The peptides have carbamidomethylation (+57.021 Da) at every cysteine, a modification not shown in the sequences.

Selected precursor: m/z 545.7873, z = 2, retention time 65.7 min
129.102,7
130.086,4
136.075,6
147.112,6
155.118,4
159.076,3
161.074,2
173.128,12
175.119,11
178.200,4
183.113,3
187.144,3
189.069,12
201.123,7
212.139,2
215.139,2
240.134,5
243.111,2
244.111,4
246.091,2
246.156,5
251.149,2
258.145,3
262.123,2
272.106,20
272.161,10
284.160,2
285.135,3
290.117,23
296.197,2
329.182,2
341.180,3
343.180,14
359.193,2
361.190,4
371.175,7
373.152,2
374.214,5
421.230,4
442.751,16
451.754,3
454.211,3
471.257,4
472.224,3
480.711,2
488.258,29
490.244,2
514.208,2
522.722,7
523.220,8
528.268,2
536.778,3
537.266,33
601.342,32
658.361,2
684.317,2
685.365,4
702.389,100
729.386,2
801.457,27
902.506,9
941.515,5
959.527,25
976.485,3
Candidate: MGTVTLNQAR (99%)
Calculated mass: 1089.5601 Da
Cleavages seen: 9 of 9
From protein: Cathelicidin antimicrobial peptide (CAMP, P49913)
Residues: 109-118
Species: Homo sapiens
Precursor neutral mass: 1089.560 Da
Peak annotations:
int. GT: 159.076
a2: 161.074
int. TV-CO: 173.128
y1: 175.119
int. TV-H2O: 183.113
int. TL-CO: 187.144
b2: 189.069
int. TV: 201.123
int. TL: 215.139
int. GTV-H2O: 240.134
int. NQ: 243.111
y2: 246.156
int. GTV: 258.145
a3: 262.123
b3-H2O: 272.106
b3: 290.117
int. TLN: 329.182
int. GTVT: 359.193
b4-H2O: 371.175
y3: 374.214
y8-H2O++: 442.751
y8++: 451.754
y9-H2O++: 471.257
b5-H2O: 472.224
y4: 488.258
prec-H2O++: 536.778
y5: 601.342
y6-NH3: 685.365
y6: 702.389
y7: 801.457
y8: 902.506
y9-H2O: 941.515
y9: 959.527

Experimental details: Sample source (organism): Homo sapiens. Recorded for this sample: material: hemodialysis membrane eluate; clinical group: end stage renal disease; treatment: hemodialysis; extract: chaotropic buffer elution; method: Orbitrap Fusion Lumos. The protein sample was treated with trypsin for digestion. Precursors were fragmented using HCD.